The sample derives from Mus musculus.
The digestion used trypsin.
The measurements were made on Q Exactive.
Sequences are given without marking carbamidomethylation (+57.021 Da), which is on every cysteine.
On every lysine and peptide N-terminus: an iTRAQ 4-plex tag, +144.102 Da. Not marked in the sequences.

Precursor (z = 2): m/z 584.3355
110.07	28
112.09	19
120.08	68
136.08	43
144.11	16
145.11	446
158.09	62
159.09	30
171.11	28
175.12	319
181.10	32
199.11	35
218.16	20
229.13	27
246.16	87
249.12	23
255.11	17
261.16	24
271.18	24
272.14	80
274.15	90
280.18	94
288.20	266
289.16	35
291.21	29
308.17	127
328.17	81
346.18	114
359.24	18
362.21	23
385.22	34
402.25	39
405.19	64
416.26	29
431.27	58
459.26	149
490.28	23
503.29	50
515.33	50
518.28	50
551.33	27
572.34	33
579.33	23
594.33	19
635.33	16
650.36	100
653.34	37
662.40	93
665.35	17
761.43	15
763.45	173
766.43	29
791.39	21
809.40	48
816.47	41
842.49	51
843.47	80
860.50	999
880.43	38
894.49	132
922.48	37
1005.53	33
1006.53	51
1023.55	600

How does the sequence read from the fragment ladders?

For the precursor at m/z 584.3355 in charge state 2+, the neutral mass is 1166.656 Da.

y ions: C-terminus first, starting mass water plus a proton (19.018):
y1 175.12: +156.10 = R
y2 289.16: +114.04 = N
y3 402.25: +113.09 = L/I
y4 515.33: +113.08 = L/I
y5 662.40: +147.07 = F
y6 763.45: +101.05 = T
y7 860.50: +97.05 = P
From the final y ion to the whole peptide (MH+): 307.16 = Y with the terminal +144.10

b series from the N-terminal end, starting value H+ (1.007):
b1 308.17: +307.16 = Y with the terminal +144.10
b 653.34: +345.17 = an unassigned stretch
b 766.43: +113.09 = L/I
From: last b ion; to: whole peptide (MH+ - H2O); difference: 383.22 = an unassigned stretch

The spectrum matches YPTFLINR, whose calculated mass is 1166.657 Da. Note that the steps do not separate L from I.

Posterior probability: 99%
Annotation:
860.50  y7
145.11  tag ion
175.12  y1
763.45  y6
459.26  internal PTFL
308.17  b1
346.18  internal PTF
280.18  a1
662.40  y5
328.17  internal PTF-H2O
272.14  y2-NH3
843.47  y7-NH3
120.08  Imm-F
158.09  y1-NH3
842.49  y7-H2O
515.33  y4
136.08  Imm-Y
402.25  y3
653.34  b4
199.11  internal PT
289.16  y2
385.22  y3-NH3
572.34  internal PTFLI
181.10  internal PT-H2O
766.43  b5
171.11  internal PT-CO
261.16  internal FL
249.12  internal TF
362.21  internal TFL
112.09  Imm-R-NH3
635.33  b4-H2O